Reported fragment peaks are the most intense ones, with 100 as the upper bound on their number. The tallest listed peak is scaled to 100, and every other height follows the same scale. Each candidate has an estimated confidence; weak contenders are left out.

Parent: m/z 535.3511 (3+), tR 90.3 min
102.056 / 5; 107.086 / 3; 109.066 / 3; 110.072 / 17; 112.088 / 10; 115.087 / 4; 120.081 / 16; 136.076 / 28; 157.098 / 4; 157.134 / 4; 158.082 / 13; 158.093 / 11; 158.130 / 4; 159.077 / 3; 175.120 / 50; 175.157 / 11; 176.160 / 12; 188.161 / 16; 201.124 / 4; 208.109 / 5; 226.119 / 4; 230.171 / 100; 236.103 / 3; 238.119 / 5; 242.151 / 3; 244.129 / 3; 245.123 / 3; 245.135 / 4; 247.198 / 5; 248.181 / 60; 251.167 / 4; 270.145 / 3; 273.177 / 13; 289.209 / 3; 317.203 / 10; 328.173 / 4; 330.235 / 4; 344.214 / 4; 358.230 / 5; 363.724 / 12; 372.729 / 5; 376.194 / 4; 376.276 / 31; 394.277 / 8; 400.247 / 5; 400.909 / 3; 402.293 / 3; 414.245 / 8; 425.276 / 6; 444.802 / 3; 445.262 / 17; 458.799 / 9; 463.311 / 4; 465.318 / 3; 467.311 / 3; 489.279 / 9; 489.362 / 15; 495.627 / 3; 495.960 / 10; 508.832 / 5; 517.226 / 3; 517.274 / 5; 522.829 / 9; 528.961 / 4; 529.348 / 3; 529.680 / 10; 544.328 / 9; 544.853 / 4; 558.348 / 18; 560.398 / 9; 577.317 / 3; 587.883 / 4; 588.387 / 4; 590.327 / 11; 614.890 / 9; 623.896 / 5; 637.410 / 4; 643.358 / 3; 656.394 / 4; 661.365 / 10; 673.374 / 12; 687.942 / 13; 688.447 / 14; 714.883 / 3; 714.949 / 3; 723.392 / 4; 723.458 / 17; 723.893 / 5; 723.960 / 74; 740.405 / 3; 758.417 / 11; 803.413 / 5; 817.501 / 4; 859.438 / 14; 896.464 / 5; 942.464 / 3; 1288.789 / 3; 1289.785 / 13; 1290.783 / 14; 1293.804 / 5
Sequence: (tmt)-SLK(tmt)EQAIK(tmt) 0.99
Modified residues: a TMT 6/10/11-plex tag on the N-terminus, a TMT 6/10/11-plex tag on K3 and a TMT 6/10/11-plex tag on K8
Monoisotopic mass: 1603.0277 Da
Error: +2.3 ppm
Backbone bonds with an ion: 7 of 7
Annotated peaks: imm E 102.056 | cleaved tag 230.171 | a1+ 289.209 | b1+ 317.203 | y1+ 376.276 | b3++ 394.277 | y5-H2O++ 400.247 | a2+ 402.293 | b4++ 458.799 | y2+ 489.362 | b5++ 522.829 | p-H2O+++ 529.348 | p-NH3+++ 529.680 | b6++ 558.348 | y3+ 560.398 | y6++ 587.883 | y6++ isotope 588.387 | b7++ 614.890 | y5+ 817.501

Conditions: Proteins were subjected to digestion with trypsin. Instrument = Q Exactive HF.